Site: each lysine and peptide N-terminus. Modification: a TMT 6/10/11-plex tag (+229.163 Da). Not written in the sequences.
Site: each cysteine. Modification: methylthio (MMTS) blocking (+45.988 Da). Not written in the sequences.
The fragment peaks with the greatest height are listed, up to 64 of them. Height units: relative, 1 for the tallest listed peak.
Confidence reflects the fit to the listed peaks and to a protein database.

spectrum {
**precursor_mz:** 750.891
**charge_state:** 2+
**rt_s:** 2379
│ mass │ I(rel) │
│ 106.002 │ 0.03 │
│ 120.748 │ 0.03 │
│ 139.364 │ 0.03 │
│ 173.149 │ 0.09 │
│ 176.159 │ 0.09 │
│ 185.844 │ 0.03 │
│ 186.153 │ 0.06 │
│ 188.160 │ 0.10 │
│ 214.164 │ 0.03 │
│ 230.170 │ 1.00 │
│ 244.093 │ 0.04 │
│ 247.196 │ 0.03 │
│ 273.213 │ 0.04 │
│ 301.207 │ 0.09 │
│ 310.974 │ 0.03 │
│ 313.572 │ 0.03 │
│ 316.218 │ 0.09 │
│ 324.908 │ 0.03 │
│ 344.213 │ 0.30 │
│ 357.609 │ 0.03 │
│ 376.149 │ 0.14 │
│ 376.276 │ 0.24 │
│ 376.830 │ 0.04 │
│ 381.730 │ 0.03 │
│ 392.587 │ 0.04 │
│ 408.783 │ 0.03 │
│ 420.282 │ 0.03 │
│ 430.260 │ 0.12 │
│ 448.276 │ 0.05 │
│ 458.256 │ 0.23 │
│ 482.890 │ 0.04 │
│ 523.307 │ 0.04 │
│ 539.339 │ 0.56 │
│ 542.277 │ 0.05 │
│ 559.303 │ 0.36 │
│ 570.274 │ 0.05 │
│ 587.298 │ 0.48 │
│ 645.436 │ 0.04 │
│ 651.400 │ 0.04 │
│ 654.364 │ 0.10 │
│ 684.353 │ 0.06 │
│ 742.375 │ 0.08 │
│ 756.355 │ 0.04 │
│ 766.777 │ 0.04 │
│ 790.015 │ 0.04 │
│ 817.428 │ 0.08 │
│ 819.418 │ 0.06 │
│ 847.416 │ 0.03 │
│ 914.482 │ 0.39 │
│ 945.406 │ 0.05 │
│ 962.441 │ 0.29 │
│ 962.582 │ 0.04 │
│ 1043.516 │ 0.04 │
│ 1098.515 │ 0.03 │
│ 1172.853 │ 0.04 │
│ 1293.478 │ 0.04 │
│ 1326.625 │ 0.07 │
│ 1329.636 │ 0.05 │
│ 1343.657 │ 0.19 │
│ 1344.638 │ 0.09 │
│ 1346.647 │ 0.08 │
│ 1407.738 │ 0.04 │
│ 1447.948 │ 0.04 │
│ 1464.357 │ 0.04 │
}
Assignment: NNEPYDYK
Confidence in the match: 99%
Next best: -
Modifications: only the fixed ones
Formula: C62[13C]8H103N13[15N]2O21
Theoretical neutral mass: 1499.7662 Da
Intensity explained: 70%
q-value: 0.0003
From protein: Kynurenine--oxoglutarate transaminase 3 (KYAT3, A0A5F9CC31)
Stretches of unproven order: none
Ions assigned:
230.170 → intact tag
244.093 → internal-NE
316.218 → a(1)
344.213 → b(1)
376.149 → internal-PYD
376.276 → y(1)
430.260 → a(2)
458.256 → b(2)
539.339 → y(2)
559.303 → a(3)
570.274 → b(3)-NH3
587.298 → b(3)
654.364 → y(3)
684.353 → b(4)
742.375 → p-NH3^2
817.428 → y(4)
819.418 → a(5)
847.416 → b(5)
914.482 → y(5)
945.406 → b(6)-NH3
962.441 → b(6)
1043.516 → y(6)

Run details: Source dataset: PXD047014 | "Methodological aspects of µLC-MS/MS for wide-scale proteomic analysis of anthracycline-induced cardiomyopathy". Organism of origin: Oryctolagus cuniculus. The sample: strain: New Zealand White; material: left ventricular myocardium; tmt channels: daunorubicin-treated and saline control, 3 animals each. The peptides come from proteins digested with trypsin. Run on Q Exactive, fragmented with HCD.